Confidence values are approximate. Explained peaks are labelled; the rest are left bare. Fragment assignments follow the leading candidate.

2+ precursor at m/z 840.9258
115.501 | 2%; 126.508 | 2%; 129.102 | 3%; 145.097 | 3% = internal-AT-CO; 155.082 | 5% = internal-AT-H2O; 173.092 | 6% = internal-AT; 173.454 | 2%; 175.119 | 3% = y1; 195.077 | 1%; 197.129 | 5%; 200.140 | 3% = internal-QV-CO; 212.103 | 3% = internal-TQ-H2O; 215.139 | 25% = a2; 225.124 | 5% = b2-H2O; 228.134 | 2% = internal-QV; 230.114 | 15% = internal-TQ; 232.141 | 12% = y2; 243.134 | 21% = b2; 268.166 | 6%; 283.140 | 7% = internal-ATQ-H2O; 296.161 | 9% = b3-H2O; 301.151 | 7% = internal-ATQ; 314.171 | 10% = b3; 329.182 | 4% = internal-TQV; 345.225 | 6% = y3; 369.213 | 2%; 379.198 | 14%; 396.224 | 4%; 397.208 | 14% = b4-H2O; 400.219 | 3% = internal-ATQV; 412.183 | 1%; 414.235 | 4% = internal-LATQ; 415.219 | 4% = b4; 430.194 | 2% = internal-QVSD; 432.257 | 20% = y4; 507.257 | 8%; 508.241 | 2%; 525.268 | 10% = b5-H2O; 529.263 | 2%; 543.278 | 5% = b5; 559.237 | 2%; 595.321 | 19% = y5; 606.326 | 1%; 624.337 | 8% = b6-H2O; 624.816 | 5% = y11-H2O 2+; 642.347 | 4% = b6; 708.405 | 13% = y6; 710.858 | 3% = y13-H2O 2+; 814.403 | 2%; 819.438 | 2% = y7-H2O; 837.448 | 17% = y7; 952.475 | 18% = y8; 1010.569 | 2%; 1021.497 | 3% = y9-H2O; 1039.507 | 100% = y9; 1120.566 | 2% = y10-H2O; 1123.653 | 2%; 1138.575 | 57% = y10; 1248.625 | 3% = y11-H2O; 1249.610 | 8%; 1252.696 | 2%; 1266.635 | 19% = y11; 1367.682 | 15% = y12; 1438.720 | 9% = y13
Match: ELATQVSDELYSLGR
Posterior probability: 99%
Modifications: none
Molecular formula: C72H117N19O27
Calculated monoisotopic mass: 1679.8366 Da
Measured neutral mass: 1679.837 Da
Order taken from the database: E1-L2

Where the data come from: Species listed for the study: Sulfurospirillum multivorans and Sulfurospirillum cavolei NBRC 109482. Conditions of this sample: material: cells; extract: crude extract, short SDS gel cleanup. Enzymatic digestion was performed using trypsin. The spectra come from Orbitrap Fusion, and fragmentation was by HCD.